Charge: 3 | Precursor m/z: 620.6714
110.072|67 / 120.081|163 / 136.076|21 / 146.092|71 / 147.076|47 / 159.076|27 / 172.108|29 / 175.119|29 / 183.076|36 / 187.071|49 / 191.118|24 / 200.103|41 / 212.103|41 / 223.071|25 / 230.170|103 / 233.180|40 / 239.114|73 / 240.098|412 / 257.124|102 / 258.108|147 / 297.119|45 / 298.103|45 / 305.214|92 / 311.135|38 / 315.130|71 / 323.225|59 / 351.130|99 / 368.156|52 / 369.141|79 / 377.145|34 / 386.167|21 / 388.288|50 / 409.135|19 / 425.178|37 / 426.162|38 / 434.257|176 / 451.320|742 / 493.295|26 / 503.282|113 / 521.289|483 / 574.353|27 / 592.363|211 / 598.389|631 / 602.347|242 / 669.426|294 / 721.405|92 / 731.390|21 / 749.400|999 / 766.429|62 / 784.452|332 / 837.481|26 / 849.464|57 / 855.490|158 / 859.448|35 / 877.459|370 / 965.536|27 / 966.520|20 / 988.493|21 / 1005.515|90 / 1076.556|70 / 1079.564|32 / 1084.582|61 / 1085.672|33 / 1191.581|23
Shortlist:
1. (+304.21)-ESVEQQADAFK(+304.21) [0.99]
Mods: a TMTpro tag on the N-terminus and a TMTpro tag on K11
Cleavages seen: 9 of 10
From protein: Dynamin-like GTPase OPA1, mitochondrial (OPA1, A0A9F5N2A1)
Position in protein: 382-392
Species: Python bivittatus
Neutral mass: 1858.992 Da
Residues the ladder does not order: V3-E4
Marked peaks:
  451.320 y1 +K(+304.21)
  598.389 y2 +F
  669.426 y3 +A
  784.452 y4 +D
  855.490 y5 +A
  434.257 b1 +(+304.21)-E
  521.289 b2 +S
  749.400 b4 +VE
  877.459 b5 +Q
  1005.515 b6 +Q
  1076.556 b7 +A
  1191.581 b8 +D
  837.481 y5-H2O
  965.536 y6-H2O
  966.520 y6-NH3
  503.282 b2-H2O
  602.347 b3-H2O
  731.390 b4-H2O
  859.448 b5-H2O
  988.493 b6-NH3
  493.295 a2
  592.363 a3
  721.405 a4
  849.464 a5
  159.076 AD-CO internal
  172.108 QA-CO internal
  187.071 AD internal
  200.103 QA internal
  240.098 EQ-H2O internal
  257.124 QQ internal
  258.108 EQ internal
  315.130 QAD internal
  368.156 EQQ-H2O internal
  386.167 EQQ internal
  120.081 F immonium
  305.214 intact tag

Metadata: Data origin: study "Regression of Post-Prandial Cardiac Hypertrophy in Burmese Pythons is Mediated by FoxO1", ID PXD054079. The sample was obtained from Python bivittatus. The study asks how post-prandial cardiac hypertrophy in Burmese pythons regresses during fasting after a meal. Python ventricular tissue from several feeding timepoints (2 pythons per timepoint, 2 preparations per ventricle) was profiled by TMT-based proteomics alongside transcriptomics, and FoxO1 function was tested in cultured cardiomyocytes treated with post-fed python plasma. The digestion used trypsin. Mass spectrometer: Q Exactive HF-X. Fragment peaks have been charge-reduced to 1+ wherever their charge could be determined.